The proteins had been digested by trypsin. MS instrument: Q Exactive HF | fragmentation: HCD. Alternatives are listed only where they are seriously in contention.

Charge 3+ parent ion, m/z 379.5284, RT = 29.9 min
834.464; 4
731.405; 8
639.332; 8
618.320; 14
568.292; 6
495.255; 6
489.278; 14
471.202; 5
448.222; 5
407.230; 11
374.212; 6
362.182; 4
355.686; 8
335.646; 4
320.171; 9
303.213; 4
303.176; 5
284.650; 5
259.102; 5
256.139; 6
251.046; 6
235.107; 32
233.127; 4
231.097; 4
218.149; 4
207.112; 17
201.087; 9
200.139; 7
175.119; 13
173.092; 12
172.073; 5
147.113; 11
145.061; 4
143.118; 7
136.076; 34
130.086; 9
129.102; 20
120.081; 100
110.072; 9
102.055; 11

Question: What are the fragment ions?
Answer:
ion	m/z
E immonium	102.06
F immonium	120.08
y1-H2O	129.10
y1-NH3	130.09
int. SG	145.06
y1	147.11
int. GN	172.07
int. EA-CO	173.09
int. EA	201.09
a2	207.11
b2	235.11
int. SGN	259.10
y2	303.21
y4	489.28
y9++	495.26
y5	618.32
y6	731.41

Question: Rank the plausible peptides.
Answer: FSGNLEADRK, probability 0.99

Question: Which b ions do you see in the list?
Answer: b2.

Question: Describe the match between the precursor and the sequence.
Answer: theoretical_mz=379.5280; error=+1.0 ppm.

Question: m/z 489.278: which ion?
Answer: The ion at m/z 489.278 is y4, corresponding to the last 4 residues (ADRK), charge 1+.

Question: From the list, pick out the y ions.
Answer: y1, y2, y4, y5, y6 and y9.